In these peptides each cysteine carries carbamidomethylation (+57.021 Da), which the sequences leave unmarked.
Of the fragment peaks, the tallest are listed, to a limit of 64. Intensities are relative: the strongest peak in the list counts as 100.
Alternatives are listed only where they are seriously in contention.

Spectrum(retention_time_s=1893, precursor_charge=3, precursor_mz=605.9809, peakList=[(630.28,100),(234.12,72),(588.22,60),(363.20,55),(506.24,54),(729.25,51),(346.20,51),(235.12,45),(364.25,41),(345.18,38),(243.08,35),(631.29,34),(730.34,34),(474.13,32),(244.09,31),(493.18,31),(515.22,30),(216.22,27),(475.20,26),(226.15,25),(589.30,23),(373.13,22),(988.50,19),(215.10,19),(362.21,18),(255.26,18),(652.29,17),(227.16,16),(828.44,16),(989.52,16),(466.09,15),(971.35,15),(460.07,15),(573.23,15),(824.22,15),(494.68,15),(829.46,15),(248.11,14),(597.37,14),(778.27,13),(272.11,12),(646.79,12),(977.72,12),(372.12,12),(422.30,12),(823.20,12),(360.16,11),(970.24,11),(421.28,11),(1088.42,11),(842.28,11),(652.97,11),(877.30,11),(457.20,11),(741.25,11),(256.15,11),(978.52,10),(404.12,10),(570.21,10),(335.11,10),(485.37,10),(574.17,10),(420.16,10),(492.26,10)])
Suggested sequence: FVHQNQSFVVGVNANR (confidence 99%)
Formula: C80H122N26O23; Explained intensity: 24%; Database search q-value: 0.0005; Measured neutral mass: 1814.921 Da
Labelled peaks: y3 at 360.16 | y4 at 474.13 | y5 at 573.23 | y6 at 630.28 | y7 at 729.25 | y8 at 828.44 | y12 2+ at 652.97 | b7 2+ at 421.28 | b8 at 988.50 | b8 2+ at 494.68 | y2-NH3 at 272.11 | y4-NH3 at 457.20 | b7-NH3 at 824.22 | y6 isotope at 631.29

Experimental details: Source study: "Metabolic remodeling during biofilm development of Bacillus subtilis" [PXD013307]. This one is from Bacillus subtilis subsp. subtilis NCIB 3610 = ATCC 6051 = DSM 10. Experimental condition: strain: NCIB 3610; material: pellicle biofilm cells; time: 32 h. Peptides were produced with trypsin as the protease. Fragmented by HCD. Expect fragment mass errors of up to 0.5 m/z.